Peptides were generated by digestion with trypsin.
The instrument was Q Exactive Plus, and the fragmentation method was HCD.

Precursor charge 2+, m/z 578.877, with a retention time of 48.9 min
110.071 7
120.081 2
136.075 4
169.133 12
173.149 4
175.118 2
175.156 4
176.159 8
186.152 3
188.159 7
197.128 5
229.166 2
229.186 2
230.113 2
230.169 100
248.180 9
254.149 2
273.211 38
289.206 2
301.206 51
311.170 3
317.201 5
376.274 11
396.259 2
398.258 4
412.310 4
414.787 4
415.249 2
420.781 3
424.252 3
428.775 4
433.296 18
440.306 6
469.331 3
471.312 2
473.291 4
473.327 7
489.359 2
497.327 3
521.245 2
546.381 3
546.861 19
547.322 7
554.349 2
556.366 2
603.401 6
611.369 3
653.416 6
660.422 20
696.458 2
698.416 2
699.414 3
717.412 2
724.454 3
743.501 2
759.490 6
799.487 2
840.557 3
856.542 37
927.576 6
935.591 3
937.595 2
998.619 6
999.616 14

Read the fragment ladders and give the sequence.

Precursor m/z 578.877 at 2+ works out to 1155.739 Da neutral mass.

Series: y; read from: C-terminus; start: water plus a proton (19.018):
y1 376.274: +357.256 = K(+229.16)
y2 433.296: +57.022 = G
y3 546.381: +113.085 = L/I
y4 603.401: +57.020 = G
y5 660.422: +57.021 = G
y6 759.490: +99.068 = V
y7 856.542: +97.052 = P
From the final y ion to the full peptide (MH+): 300.20 = A with the terminal +229.16

Here is the b series, read from the N-terminus and starting from a proton (1.007):
b1 301.206: +300.199 = A with the terminal +229.16
b2 398.258: +97.052 = P
b3 497.327: +99.069 = V
b4 554.349: +57.022 = G
b5 611.369: +57.020 = G
b6 724.454: +113.085 = L/I
From the final b ion to the whole peptide (MH+ minus water): 414.28 = a mass that would fit G + K(+229.16)

[+229.1629]-APVGGLGK[+229.1629] matches; calculated mass 1155.738 Da. These steps cannot tell L from I.

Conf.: highly likely, 90%
Peak identities:
ion	m/z
y1 +K[+229.1629]	376.274
y2 +G	433.296
y3 +L	546.381
y4 +G	603.401
y5 +G	660.422
y6 +V	759.490
y7 +P	856.542
y7(2+)	428.775
b1 +[+229.1629]-A	301.206
b2 +P	398.258
b3 +V	497.327
b4 +G	554.349
b5 +G	611.369
b6 +L	724.454
a1	273.211
a3	469.331
a6	696.458
internal PV-CO	169.133
internal PV	197.128
internal PVG	254.149
internal PVGG	311.170
internal PVGGL	424.252
intact tag	230.169